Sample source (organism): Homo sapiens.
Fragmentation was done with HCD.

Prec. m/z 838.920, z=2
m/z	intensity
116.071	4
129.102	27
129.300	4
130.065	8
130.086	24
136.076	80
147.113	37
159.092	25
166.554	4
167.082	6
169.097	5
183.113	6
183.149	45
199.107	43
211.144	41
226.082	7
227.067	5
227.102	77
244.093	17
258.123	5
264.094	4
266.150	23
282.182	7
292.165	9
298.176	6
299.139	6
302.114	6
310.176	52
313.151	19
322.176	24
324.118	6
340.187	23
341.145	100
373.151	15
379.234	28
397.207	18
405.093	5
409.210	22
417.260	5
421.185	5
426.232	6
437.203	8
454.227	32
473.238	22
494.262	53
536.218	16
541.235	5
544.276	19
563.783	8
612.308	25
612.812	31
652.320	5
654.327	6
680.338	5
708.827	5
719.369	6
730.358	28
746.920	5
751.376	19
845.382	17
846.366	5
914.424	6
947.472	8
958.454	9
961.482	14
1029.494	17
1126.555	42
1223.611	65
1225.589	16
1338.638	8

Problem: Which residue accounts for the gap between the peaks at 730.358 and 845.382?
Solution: Gap: 115.024 | Match: aspartate (D) | Residue mass: 115.027

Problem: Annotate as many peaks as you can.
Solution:
147.113	y1
310.176	y2
473.238	y3
544.276	y4
730.358	y5
845.382	y6
958.454	y7
1029.494	y8
1126.555	y9
563.783	y9 2+
1223.611	y10
612.308	y10 2+
211.144	b2
340.187	b3
454.227	b4
719.369	b7
947.472	b9
129.102	y1-H2O
130.086	y1-NH3
292.165	y2-H2O
322.176	b3-H2O
437.203	b4-NH3
183.149	a2
426.232	a4
169.097	internal PA
199.107	internal PE-CO
226.082	internal EN-H2O
227.102	internal PE
244.093	internal EN
258.123	internal WA
266.150	internal PPA
282.182	internal PAI
302.114	internal DW
341.145	internal PEN
373.151	internal DWA
379.234	internal PPAI
397.207	internal PAID
421.185	internal WAY
494.262	internal PPAID
654.327	internal PAIDWA
680.338	internal PPAIDW
136.076	imm. Y
159.092	imm. W
612.812	y10 2+ 13C

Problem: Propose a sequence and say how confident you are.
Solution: LPENPPAIDWAYYK, probability 0.99

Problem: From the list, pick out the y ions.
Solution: y1, y2, y3, y4, y5, y6, y7, y8, y9 and y10.